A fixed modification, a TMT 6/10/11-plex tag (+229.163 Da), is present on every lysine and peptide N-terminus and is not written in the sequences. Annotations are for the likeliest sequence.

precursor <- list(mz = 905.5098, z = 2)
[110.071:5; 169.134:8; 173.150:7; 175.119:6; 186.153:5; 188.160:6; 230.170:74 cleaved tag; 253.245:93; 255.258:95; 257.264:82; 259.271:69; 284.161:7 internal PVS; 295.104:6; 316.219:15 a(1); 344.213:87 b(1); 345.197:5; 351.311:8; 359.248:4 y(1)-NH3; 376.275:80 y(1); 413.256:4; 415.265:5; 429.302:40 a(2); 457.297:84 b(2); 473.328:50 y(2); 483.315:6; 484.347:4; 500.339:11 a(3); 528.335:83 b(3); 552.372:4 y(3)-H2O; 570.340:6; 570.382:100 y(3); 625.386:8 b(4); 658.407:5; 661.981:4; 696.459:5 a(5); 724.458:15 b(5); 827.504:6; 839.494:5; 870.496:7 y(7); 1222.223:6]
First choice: NLAPVSEGGGEPPK
Posterior probability: 99%
Molecular formula: C74[13C]8H134N18[15N]2O25
Monoisotopic mass: 1809.0038 Da
Intensity explained: 60%
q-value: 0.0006
Neutral mass: 1809.005 Da

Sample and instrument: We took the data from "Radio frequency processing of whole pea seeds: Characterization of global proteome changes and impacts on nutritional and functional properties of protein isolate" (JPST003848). Organism(s): Lathyrus oleraceus subsp. oleraceus. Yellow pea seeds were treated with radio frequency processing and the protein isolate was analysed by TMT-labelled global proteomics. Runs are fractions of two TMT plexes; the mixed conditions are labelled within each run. Experimental condition: material: seed protein isolate. Proteins were proteolysed with trypsin. What were the spectra measured on? Q Exactive.